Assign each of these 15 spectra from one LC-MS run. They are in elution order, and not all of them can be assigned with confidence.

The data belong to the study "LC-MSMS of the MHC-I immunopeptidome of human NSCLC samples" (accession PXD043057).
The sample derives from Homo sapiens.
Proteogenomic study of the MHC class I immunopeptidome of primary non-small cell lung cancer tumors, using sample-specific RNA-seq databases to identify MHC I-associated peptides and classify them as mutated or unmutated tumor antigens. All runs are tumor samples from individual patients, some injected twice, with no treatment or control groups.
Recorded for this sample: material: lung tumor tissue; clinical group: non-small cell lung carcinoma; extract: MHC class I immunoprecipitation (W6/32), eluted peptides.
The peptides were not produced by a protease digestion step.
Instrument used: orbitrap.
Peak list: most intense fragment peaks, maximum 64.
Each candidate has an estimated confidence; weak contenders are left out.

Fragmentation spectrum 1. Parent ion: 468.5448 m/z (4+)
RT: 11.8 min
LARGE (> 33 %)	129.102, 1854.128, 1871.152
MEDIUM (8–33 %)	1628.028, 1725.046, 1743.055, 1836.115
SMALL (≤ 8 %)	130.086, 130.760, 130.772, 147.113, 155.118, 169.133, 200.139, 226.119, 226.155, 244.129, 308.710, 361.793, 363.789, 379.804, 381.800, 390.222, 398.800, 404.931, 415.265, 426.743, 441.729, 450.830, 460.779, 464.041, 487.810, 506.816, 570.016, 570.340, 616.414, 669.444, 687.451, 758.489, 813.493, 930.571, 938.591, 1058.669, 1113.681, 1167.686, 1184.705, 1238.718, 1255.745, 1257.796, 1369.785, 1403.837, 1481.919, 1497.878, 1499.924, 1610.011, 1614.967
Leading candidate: KDKGGKAKKTAAAGGKKVK
Posterior probability: 99%
Elemental formula: C81H151N27O23
Calculated monoisotopic mass: 1870.1476 Da
Annotated peaks: 1871.152 [precursor]; 129.102 [y1-H2O]; 1743.055 [y18]; 1725.046 [b18]; 1628.028 [y17]; 464.041 [precursor-H2O^4]; 1499.924 [y16]; 930.571 [y10]; 1058.669 [y11]; 616.414 [y6]; 813.493 [b8]; 1255.745 [b13]; 1369.785 [b15]; 1481.919 [y16-H2O]; 687.451 [y7]; 1238.718 [b13-NH3]; 1113.681 [b11]; 147.113 [y1]; 1167.686 [b12-NH3]; 1610.011 [y17-H2O]; 130.086 [y1-NH3]; 1497.878 [b16]; 1184.705 [b12]; 1257.796 [y13]; 308.710 [y6^2]; 244.129 [b2]; 226.119 [b2-H2O]; 758.489 [y8]; 415.265 [y9^2]

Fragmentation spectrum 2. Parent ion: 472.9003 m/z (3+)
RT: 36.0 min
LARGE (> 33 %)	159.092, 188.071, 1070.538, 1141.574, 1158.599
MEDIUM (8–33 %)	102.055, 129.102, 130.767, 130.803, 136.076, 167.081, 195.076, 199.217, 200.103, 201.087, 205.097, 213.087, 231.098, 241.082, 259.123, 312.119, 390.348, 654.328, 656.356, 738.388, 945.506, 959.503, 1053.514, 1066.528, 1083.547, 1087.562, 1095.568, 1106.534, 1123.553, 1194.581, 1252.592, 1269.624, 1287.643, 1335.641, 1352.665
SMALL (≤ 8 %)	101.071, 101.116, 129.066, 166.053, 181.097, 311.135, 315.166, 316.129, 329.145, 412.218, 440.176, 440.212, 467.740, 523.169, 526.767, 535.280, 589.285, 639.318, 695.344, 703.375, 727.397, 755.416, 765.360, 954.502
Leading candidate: not identified

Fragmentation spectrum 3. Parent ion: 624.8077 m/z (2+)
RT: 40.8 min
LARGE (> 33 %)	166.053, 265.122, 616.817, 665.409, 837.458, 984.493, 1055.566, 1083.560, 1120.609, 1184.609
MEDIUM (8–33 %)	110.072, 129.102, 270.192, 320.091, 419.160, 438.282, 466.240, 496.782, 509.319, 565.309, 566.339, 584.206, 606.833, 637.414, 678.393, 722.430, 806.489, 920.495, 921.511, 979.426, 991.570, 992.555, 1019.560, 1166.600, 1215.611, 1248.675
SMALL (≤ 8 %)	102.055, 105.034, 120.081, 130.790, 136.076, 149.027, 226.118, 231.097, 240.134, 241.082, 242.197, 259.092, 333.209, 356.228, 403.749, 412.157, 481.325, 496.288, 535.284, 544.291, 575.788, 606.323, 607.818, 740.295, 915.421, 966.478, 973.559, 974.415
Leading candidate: not identified

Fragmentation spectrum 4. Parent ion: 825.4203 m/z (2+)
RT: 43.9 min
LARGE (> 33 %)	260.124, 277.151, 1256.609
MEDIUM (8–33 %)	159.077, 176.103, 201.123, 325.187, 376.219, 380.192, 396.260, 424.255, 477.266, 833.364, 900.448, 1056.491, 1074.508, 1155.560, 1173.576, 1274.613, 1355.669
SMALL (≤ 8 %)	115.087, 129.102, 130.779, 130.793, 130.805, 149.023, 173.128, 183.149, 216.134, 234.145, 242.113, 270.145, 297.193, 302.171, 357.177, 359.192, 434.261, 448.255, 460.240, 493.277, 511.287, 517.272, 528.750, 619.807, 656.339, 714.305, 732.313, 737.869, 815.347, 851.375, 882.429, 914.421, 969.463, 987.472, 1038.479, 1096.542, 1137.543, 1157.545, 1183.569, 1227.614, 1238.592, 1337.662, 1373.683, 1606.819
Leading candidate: unidentified

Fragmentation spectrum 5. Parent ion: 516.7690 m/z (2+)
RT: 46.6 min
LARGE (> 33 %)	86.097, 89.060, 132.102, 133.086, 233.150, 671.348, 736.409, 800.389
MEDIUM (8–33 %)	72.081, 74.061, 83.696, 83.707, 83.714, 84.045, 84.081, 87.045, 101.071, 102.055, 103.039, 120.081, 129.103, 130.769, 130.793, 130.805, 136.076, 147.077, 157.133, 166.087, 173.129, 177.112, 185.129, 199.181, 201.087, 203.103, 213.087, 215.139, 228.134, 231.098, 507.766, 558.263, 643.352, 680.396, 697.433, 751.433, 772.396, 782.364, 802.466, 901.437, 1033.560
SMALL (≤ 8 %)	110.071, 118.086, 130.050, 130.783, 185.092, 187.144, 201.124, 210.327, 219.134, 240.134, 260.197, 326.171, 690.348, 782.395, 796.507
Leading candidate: no confident match

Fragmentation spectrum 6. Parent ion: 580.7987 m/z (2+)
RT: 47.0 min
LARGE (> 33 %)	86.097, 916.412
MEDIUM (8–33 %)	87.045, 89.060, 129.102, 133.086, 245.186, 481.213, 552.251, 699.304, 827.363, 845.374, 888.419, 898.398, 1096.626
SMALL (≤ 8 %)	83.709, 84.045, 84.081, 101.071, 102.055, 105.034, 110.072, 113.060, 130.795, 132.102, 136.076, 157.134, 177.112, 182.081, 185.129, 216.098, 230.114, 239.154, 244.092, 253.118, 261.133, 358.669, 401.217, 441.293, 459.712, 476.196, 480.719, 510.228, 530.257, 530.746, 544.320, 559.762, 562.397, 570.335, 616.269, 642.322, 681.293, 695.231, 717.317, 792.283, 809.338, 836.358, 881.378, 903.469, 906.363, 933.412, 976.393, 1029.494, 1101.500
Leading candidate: ERDSQTQAIL
Posterior probability: 95%
Elemental formula: C47H81N15O19
Calculated monoisotopic mass: 1159.5833 Da
Annotated peaks: 916.412 [b8]; 86.097 [imm. L/I]; 898.398 [b8-H2O]; 845.374 [b7]; 827.363 [b7-H2O]; 888.419 [a8]; 699.304 [b6-H2O]; 245.186 [y2]; 132.102 [y1]; 616.269 [b5]; 1029.494 [b9]; 84.045 [imm. E-H2O]; 101.071 [imm. Q]; 102.055 [a1]; 216.098 [internal-SQ]; 157.134 [internal-AI-CO]; 185.129 [internal-AI]; 717.317 [b6]; 230.114 [internal-QT]

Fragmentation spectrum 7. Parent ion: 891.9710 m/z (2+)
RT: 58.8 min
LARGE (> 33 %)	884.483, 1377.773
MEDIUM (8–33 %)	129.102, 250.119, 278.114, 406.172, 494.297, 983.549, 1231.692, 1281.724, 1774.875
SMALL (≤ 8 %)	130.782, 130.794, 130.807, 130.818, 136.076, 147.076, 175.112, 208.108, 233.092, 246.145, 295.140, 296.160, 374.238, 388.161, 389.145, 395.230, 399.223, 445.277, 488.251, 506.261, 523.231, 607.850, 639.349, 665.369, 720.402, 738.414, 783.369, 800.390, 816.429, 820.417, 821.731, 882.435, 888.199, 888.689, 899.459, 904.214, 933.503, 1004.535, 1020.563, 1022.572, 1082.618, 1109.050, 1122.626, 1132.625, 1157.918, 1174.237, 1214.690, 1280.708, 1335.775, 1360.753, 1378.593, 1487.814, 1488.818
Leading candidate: unidentified

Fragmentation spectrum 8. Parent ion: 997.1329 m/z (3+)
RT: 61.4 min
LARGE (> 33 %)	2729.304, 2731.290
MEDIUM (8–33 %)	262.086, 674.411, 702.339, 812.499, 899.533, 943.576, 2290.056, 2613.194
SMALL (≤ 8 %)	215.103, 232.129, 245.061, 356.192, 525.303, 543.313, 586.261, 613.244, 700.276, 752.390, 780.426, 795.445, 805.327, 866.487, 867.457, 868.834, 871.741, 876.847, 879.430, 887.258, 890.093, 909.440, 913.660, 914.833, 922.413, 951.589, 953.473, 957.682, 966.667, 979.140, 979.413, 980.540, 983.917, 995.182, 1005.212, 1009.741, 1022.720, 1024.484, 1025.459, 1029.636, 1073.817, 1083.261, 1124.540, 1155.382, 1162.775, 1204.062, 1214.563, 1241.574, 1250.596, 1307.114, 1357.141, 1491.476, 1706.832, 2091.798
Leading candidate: not identified

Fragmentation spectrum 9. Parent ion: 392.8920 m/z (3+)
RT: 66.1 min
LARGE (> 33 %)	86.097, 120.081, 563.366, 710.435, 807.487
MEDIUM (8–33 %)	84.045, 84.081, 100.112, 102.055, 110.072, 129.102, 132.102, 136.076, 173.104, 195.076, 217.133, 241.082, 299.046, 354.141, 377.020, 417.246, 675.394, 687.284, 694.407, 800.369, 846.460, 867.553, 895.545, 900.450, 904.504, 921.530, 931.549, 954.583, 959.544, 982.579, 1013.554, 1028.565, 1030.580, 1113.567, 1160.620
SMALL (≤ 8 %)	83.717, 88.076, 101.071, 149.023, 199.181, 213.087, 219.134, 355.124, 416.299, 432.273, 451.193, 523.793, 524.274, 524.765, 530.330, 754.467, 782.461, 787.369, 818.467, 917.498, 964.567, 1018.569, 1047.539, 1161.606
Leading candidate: unknown
Seems to contain ions of: QENPFFRKL (3+), giving 132.102 [y1]; 416.299 [y3]; 563.366 [y4]; 710.435 [y5]; 807.487 [y6]; 921.530 [y7]; 1047.539 [b8]

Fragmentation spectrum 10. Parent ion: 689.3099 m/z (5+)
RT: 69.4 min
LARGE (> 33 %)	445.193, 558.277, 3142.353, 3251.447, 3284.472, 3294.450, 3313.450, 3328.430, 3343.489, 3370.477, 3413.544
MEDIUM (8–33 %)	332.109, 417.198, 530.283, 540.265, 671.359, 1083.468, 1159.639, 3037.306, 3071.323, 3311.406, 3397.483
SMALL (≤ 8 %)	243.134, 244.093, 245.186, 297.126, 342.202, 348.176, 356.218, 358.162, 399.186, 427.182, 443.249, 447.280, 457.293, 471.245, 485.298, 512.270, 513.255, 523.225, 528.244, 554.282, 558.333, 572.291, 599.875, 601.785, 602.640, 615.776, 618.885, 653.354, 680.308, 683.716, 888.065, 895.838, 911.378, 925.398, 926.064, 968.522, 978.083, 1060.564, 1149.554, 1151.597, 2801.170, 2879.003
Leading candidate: not identified

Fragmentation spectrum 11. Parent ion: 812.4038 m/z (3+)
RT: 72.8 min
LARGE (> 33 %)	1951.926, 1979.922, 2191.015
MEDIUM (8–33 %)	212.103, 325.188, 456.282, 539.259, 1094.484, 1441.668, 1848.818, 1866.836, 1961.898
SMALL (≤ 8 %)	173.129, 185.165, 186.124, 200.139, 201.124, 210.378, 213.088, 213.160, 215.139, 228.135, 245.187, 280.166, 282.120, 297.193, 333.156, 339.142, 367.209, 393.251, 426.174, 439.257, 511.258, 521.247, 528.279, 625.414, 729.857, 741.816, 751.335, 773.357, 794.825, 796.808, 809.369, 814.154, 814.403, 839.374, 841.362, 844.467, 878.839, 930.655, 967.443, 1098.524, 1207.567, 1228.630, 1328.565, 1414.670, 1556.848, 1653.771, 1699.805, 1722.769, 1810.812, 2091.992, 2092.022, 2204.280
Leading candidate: GSHGSLPDSQQLGYASHSGIPNII
Posterior probability: 90%
Elemental formula: C105H163N31O36
Calculated monoisotopic mass: 2434.1877 Da
Annotated peaks: 1979.922 [b20]; 2191.015 [b22]; 1951.926 [a20]; 1866.836 [b19]; 212.103 [internal-PN]; 456.282 [y4]; 1848.818 [b19-H2O]; 539.259 [b6]; 325.188 [internal-IPN]; 1961.898 [b20-H2O]; 1094.484 [b11]; 521.247 [b6-H2O]; 245.187 [y2]; 751.335 [b8]; 1722.769 [b17]; 439.257 [y4-NH3]; 1207.567 [b12]; 200.139 [internal-NI-CO]; 282.120 [b3]; 228.135 [internal-NI]; 511.258 [a6]; 201.124 [internal-SL]; 426.174 [b5]; 1228.630 [y12]; 173.129 [internal-SL-CO]; 339.142 [b4]; 213.088 [internal-PD]

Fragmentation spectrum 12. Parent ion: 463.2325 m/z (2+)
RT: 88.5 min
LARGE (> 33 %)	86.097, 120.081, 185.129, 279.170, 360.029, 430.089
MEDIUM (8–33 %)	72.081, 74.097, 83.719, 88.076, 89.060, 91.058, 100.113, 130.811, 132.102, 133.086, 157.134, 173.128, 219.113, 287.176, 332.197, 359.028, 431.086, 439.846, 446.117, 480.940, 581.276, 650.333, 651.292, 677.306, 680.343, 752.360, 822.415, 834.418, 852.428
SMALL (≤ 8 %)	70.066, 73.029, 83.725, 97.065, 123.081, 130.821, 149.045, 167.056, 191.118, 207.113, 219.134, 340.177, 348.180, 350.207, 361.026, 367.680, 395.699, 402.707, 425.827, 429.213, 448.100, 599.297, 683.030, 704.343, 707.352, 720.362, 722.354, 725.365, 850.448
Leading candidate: no reliable match

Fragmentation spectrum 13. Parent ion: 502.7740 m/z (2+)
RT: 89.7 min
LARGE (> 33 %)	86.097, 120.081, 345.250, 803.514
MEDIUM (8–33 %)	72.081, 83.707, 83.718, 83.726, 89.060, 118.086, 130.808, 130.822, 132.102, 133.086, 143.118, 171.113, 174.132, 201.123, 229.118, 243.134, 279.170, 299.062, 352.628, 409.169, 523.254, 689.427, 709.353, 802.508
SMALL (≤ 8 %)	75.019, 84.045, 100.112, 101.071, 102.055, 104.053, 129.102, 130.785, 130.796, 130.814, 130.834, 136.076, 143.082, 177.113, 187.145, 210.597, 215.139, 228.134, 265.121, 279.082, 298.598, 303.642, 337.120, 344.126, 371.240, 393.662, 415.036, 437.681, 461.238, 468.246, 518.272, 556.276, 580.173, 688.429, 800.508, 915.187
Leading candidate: not identified

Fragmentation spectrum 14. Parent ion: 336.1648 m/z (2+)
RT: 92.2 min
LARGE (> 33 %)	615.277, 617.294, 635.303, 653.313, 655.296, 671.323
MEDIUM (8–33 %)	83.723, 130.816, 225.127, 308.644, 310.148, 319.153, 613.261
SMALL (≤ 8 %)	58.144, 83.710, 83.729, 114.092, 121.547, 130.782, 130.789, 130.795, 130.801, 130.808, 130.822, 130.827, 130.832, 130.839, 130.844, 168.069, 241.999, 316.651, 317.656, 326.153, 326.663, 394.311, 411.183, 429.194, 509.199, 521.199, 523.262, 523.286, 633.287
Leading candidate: unassigned

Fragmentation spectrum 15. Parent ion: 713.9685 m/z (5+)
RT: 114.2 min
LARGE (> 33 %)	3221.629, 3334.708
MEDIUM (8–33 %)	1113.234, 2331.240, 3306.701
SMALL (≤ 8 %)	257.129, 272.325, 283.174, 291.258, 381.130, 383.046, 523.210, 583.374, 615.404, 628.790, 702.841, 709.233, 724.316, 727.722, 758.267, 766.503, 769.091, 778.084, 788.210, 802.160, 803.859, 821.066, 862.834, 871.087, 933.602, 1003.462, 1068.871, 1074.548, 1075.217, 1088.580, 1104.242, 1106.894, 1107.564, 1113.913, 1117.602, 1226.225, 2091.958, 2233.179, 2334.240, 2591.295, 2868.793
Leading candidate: no peptide assigned